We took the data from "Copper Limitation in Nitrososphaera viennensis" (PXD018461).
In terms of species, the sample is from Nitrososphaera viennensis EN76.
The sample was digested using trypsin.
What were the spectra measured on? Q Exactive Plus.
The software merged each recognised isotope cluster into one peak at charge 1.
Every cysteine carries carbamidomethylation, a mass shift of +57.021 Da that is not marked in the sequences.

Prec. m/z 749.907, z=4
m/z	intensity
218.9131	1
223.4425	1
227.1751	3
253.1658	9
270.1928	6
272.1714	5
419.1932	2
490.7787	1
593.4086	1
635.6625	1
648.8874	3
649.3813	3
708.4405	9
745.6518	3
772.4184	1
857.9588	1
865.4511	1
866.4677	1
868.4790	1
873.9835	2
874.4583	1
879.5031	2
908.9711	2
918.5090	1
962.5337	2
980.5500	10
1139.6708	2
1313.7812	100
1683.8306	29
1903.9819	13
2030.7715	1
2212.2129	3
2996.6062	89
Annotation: {"y11": 1313.7812, "y13(2+) +DD": 772.4184, "y14(2+) +W": 865.4511, "y15(2+) +S": 908.9711, "y16 +S": 1903.9819, "b2 +IR": 270.1928, "b5 +PLI": 593.4086, "b6 +D": 708.4405, "b8 +NG": 879.5031, "b9 +T": 980.5500, "b9(2+)": 490.7787, "b15": 1683.8306, "y11-NH3(2+)": 648.8874, "b2-NH3": 253.1658, "b9-H2O": 962.5337, "parent-NH3(4+)": 745.6518, "parent": 2996.6062, "LI internal": 227.1751}
Putative peptide: IRPLIDNGTISSWDDPRLPTLSAFRR
Conf.: 0.90
Modifications: none | Theoretical neutral mass: 2995.5992 Da | Share of listed intensity explained: 91% | Cleavages seen: 10 of 25 | Observed mass: 2995.599 Da | Stretches of unproven order: I1-R2, P3-I5, N7-G8, P16-R26